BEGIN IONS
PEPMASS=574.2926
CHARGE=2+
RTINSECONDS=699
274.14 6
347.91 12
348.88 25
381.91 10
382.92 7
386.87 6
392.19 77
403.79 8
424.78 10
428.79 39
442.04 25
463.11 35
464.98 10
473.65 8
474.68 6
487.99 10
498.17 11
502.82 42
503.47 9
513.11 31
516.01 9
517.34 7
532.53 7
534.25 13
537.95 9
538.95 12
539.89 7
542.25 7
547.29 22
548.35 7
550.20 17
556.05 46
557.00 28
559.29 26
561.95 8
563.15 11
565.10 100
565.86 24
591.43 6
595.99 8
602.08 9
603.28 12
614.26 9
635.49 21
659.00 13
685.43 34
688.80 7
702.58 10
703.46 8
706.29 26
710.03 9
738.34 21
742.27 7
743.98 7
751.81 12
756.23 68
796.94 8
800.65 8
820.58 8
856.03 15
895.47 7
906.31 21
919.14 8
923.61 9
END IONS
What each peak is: 392.19 is y3, 463.11 is y4, 534.25 is y5, 706.29 is y7, 906.31 is y9, 503.47 is y10^2, 538.95 is y11^2, 442.04 is b5, 513.11 is b6, 614.26 is b7, 685.43 is b8, 756.23 is b9, 738.34 is b9-H2O, 565.10 is precursor-H2O^2
Peptide call: AAVEAATAAC(+71.04)AK
How sure: 99%
Modified residues: propionamide on C10
Formula: C47H82N14O17S
Calculated mass: 1146.5703 Da
Error: +0.3 ppm
Matched intensity: 43%
Backbone bonds with an ion: 8 of 11
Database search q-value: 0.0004
Species: Eubacterium maltosivorans
Neutral mass: 1146.571 Da
Order taken from the database: E4-A5, C10-K12

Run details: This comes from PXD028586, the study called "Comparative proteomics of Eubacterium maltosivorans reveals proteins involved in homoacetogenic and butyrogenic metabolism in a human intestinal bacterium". Species sampled: Eubacterium maltosivorans. Enzyme used for proteolysis: trypsin. Fragmentation by CID; spectra measured on LTQ Orbitrap. MS2 resolution: low (0.5 m/z tolerance).